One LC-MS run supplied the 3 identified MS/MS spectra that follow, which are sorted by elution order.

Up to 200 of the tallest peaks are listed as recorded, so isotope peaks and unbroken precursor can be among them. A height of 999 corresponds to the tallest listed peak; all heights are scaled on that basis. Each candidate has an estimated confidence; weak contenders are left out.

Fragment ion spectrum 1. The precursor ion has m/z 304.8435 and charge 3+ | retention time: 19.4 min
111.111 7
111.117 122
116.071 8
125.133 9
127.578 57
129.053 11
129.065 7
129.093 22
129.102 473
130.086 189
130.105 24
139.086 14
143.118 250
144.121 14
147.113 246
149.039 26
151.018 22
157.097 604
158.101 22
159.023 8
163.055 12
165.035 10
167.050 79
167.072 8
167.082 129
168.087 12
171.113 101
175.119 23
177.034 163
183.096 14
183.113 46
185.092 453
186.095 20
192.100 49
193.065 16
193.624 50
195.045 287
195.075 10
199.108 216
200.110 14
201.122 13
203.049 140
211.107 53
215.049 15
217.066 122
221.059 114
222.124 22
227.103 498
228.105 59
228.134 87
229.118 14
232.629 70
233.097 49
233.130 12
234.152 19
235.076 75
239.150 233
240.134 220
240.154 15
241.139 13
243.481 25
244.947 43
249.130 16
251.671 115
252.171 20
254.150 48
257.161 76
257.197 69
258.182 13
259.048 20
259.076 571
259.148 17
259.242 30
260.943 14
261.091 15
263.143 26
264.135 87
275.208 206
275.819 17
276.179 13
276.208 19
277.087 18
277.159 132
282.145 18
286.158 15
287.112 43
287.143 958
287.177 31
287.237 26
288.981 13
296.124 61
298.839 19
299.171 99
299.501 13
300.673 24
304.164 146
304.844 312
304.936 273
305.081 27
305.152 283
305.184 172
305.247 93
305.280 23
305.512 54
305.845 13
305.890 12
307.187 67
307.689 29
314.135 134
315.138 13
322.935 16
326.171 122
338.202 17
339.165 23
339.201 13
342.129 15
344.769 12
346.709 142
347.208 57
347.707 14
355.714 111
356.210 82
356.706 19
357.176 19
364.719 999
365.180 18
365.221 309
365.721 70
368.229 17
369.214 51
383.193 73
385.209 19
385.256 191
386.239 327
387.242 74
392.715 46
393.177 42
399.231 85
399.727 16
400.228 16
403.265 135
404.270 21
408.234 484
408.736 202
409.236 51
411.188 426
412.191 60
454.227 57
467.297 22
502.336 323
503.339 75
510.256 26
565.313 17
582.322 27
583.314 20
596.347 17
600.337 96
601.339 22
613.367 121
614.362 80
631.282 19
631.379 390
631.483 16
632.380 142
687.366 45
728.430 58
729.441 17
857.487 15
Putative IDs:
* PSPEVQKK, 99%
Chemical formula: C40H69N11O13
Mass error: +1.1 ppm
Share of listed intensity explained: 59%
Bonds covered: 7 of 7
Source protein: Mitotic checkpoint protein BUB3 (BUB3, O43684)
Precursor neutral mass: 911.509 Da
Identified fragments: 147.113 = y1 | 275.208 = y2 | 403.265 = y3 | 502.336 = y4 | 251.671 = y4^2 | 631.379 = y5 | 728.430 = y6 | 364.719 = y6^2 | 243.481 = y6^3 | 408.234 = y7^2 | 185.092 = b2 | 282.145 = b3 | 411.188 = b4 | 510.256 = b5 | 129.102 = y1-H2O | 130.086 = y1-NH3 | 257.197 = y2-H2O | 258.182 = y2-NH3 | 385.256 = y3-H2O | 386.239 = y3-NH3 | 193.624 = y3-NH3^2 | 613.367 = y5-H2O | 307.187 = y5-H2O^2 | 355.714 = y6-H2O^2 | 399.231 = y7-H2O^2 | 167.082 = b2-H2O | 264.135 = b3-H2O | 393.177 = b4-H2O | 157.097 = a2 | 254.150 = a3 | 383.193 = a4 | 298.839 = p-H2O^3 | 299.171 = p-NH3^3 | 304.844 = p^3 | 199.108 = int. PE-CO | 201.122 = int. EV-CO | 211.107 = int. EV-H2O | 227.103 = int. PE | 228.134 = int. VQ | 229.118 = int. EV | 257.161 = int. QK | 296.124 = int. SPE-H2O | 314.135 = int. SPE | 326.171 = int. PEV | 339.165 = int. EVQ-H2O | 357.176 = int. EVQ | 454.227 = int. PEVQ | 582.322 = int. PEVQK | 130.105 = y1-H2O M+1 | 158.101 = a2 M+1 | 168.087 = b2-H2O M+1 | 186.095 = b2 M+1 | 200.110 = int. PE-CO M+1 | 228.105 = int. PE M+1 | 252.171 = y4^2 M+1 | 276.208 = y2 M+1 | 307.689 = y5-H2O^2 M+1 | 315.138 = int. SPE M+1 | 365.221 = y6^2 M+1 | 365.721 = y6^2 M+2 | 387.242 = y3-NH3 M+1 | 404.270 = y3 M+1 | 408.736 = y7^2 M+1 | 409.236 = y7^2 M+2 | 412.191 = b4 M+1 | 503.339 = y4 M+1 | 632.380 = y5 M+1

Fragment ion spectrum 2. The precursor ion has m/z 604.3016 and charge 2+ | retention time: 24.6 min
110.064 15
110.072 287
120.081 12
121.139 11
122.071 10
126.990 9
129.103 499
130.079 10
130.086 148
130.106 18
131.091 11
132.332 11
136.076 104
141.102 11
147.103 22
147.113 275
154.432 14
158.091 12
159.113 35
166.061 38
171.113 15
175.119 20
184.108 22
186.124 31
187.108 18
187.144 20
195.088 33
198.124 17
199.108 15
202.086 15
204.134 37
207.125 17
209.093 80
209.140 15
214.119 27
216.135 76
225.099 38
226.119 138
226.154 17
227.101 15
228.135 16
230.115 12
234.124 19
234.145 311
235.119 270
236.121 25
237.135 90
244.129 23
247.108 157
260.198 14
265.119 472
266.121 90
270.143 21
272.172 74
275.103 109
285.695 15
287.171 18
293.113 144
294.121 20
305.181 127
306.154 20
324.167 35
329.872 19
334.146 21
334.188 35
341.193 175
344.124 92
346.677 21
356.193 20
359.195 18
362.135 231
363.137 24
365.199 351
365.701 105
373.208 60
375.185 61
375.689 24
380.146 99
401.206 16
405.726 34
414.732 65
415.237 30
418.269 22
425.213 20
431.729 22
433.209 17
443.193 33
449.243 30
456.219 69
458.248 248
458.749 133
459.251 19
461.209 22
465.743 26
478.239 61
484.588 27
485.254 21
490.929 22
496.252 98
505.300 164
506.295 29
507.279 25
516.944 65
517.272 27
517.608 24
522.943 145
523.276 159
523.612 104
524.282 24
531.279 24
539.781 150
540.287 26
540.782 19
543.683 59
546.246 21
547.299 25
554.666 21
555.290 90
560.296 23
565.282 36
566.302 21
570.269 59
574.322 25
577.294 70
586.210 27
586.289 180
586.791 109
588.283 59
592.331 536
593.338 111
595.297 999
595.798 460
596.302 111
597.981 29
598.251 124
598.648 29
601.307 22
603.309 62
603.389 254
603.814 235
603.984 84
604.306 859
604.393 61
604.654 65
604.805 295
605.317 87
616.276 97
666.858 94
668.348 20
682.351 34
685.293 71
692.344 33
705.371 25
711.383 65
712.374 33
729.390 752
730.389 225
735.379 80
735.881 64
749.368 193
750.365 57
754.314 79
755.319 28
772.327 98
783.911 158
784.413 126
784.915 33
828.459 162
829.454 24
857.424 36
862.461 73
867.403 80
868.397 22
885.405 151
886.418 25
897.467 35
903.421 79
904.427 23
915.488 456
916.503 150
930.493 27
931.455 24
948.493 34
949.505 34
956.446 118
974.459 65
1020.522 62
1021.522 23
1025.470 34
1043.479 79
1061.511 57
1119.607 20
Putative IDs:
* EYSVHSSLASK, 99%
Chemical formula: C52H82N14O19
Mass error: +0.5 ppm
Share of listed intensity explained: 62%
Bonds covered: 10 of 10
Source protein: Mitotic checkpoint serine/threonine-protein kinase BUB1 (BUB1, O43683)
Precursor neutral mass: 1206.589 Da
Identified fragments: 147.113 = y1 | 234.145 = y2 | 305.181 = y3 | 418.269 = y4 | 505.300 = y5 | 592.331 = y6 | 729.390 = y7 | 365.199 = y7^2 | 828.459 = y8 | 414.732 = y8^2 | 915.488 = y9 | 458.248 = y9^2 | 539.781 = y10^2 | 293.113 = b2 | 380.146 = b3 | 616.276 = b5 | 903.421 = b8 | 974.459 = b9 | 129.103 = y1-H2O | 130.086 = y1-NH3 | 216.135 = y2-H2O | 287.171 = y3-H2O | 574.322 = y6-H2O | 711.383 = y7-H2O | 356.193 = y7-H2O^2 | 405.726 = y8-H2O^2 | 449.243 = y9-H2O^2 | 275.103 = b2-H2O | 362.135 = b3-H2O | 461.209 = b4-H2O | 685.293 = b6-H2O | 772.327 = b7-H2O | 885.405 = b8-H2O | 956.446 = b9-H2O | 1043.479 = b10-H2O | 265.119 = a2 | 588.283 = a5 | 595.297 = p-H2O^2 | 604.306 = p^2 | 159.113 = int. SV-CO | 187.108 = int. SV | 209.140 = int. VH-CO | 225.099 = int. HS | 237.135 = int. VH | 306.154 = int. SVH-H2O | 324.167 = int. SVH | 359.195 = int. SSLA | 425.213 = int. HSSL | 110.072 = imm H | 136.076 = imm Y | 130.106 = y1-H2O M+1 | 131.091 = y1-NH3 M+1 | 266.121 = a2 M+1 | 363.137 = b3-H2O M+1 | 365.701 = y7^2 M+1 | 415.237 = y8^2 M+1 | 458.749 = y9^2 M+1 | 459.251 = y9^2 M+2 | 540.287 = y10^2 M+1 | 593.338 = y6 M+1 | 595.798 = p-H2O^2 M+1 | 596.302 = p-H2O^2 M+2 | 604.805 = p^2 M+1 | 730.389 = y7 M+1 | 904.427 = b8 M+1

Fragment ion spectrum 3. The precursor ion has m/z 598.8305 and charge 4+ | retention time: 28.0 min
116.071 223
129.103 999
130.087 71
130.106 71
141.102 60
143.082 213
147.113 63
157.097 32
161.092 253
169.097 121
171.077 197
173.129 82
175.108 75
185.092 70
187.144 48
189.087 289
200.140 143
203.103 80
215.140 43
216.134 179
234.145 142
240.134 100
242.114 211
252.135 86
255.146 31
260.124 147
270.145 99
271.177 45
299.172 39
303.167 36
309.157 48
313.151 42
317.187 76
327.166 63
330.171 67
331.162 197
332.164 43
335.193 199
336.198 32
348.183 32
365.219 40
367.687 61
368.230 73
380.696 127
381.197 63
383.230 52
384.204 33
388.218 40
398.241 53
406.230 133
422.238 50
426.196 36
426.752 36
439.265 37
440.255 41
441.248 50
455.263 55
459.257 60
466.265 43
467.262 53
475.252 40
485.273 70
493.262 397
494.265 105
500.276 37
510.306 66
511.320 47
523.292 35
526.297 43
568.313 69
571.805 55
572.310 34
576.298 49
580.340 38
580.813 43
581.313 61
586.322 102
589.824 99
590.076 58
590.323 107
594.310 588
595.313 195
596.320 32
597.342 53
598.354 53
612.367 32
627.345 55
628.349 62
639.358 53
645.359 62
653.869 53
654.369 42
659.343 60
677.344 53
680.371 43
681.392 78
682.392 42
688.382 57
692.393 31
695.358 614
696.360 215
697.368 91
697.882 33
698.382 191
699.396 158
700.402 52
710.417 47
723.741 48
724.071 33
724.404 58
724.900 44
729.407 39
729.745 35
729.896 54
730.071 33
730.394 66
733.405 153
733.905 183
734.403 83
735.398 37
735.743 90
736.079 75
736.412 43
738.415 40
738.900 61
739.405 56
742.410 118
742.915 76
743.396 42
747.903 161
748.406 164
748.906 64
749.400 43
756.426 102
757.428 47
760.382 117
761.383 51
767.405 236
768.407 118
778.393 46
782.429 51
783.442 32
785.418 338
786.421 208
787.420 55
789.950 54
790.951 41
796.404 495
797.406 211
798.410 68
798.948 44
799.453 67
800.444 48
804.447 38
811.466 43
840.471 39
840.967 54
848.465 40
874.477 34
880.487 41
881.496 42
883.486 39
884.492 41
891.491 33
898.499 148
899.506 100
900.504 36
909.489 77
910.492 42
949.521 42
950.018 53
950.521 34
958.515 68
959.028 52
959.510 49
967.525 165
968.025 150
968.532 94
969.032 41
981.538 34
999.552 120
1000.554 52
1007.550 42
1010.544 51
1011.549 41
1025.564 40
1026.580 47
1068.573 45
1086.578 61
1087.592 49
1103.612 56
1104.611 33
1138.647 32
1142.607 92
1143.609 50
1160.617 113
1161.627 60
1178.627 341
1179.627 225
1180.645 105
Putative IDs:
* STAAKPAASITSKPATLTTTSATSK, 99%
Chemical formula: C101H178N28O38
Mass error: +3.0 ppm
Share of listed intensity explained: 72%
Bonds covered: 21 of 24
Source protein: BUB3-interacting and GLEBS motif-containing protein ZNF207 (ZNF207, O43670)
Precursor neutral mass: 2391.293 Da
Identified fragments: 147.113 = y1 | 234.145 = y2 | 335.193 = y3 | 406.230 = y4 | 493.262 = y5 | 594.310 = y6 | 695.358 = y7 | 348.183 = y7^2 | 796.404 = y8 | 909.489 = y9 | 1010.544 = y10 | 1178.627 = y12 | 653.869 = y13^2 | 747.903 = y15^2 | 804.447 = y16^2 | 883.486 = y18^2 | 967.525 = y20^2 | 645.359 = y20^3 | 189.087 = b2 | 260.124 = b3 | 331.162 = b4 | 459.257 = b5 | 627.345 = b7 | 698.382 = b8 | 785.418 = b9 | 898.499 = b10 | 999.552 = b11 | 500.276 = b11^2 | 1086.578 = b12 | 742.410 = b16^2 | 798.948 = b17^2 | 129.103 = y1-H2O | 130.087 = y1-NH3 | 216.134 = y2-H2O | 388.218 = y4-H2O | 475.252 = y5-H2O | 576.298 = y6-H2O | 677.344 = y7-H2O | 778.393 = y8-H2O | 1160.617 = y12-H2O | 580.813 = y12-H2O^2 | 688.382 = y14-H2O^2 | 738.900 = y15-H2O^2 | 874.477 = y18-H2O^2 | 958.515 = y20-H2O^2 | 171.077 = b2-H2O | 242.114 = b3-H2O | 313.151 = b4-H2O | 441.248 = b5-H2O | 270.145 = b6-NH3^2 | 680.371 = b8-H2O | 767.405 = b9-H2O | 384.204 = b9-H2O^2 | 880.487 = b10-H2O | 981.538 = b11-H2O | 1068.573 = b12-H2O | 733.405 = b16-H2O^2 | 789.950 = b17-H2O^2 | 840.471 = b18-H2O^2 | 840.967 = b18-NH3^2 | 161.092 = a2 | 303.167 = a4 | 141.102 = int. PA-CO | 143.082 = int. AA | 169.097 = int. PA | 175.108 = int. TT-CO | 185.092 = int. TT-H2O | 187.144 = int. IT-CO | 200.140 = int. AK | 203.103 = int. TT | 215.140 = int. IT | 240.134 = int. PAA | 271.177 = int. AAK | 327.166 = int. PAAS | 368.230 = int. AAKP | 383.230 = int. PATL | 398.241 = int. KPAT | 130.106 = y1-H2O M+1 | 332.164 = b4 M+1 | 336.198 = y3 M+1 | 494.265 = y5 M+1 | 581.313 = y12-H2O^2 M+1 | 595.313 = y6 M+1 | 596.320 = y6 M+2 | 654.369 = y13^2 M+1 | 696.360 = y7 M+1 | 697.368 = y7 M+2 | 733.905 = b16-H2O^2 M+1 | 734.403 = b16-H2O^2 M+2 | 739.405 = y15-H2O^2 M+1 | 742.915 = b16^2 M+1 | 748.406 = y15^2 M+1 | 748.906 = y15^2 M+2 | 768.407 = b9-H2O M+1 | 786.421 = b9 M+1 | 787.420 = b9 M+2 | 797.406 = y8 M+1 | 798.410 = y8 M+2 | 799.453 = b17^2 M+1 | 881.496 = b10-H2O M+1 | 899.506 = b10 M+1 | 900.504 = b10 M+2 | 910.492 = y9 M+1 | 968.025 = y20^2 M+1 | 968.532 = y20^2 M+2 | 969.032 = y20^2 M+3 | 1000.554 = b11 M+1 | 1011.549 = y10 M+1 | 1161.627 = y12-H2O M+1 | 1179.627 = y12 M+1

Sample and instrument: Species sampled: Homo sapiens. The spectra were recorded with HCD fragmentation.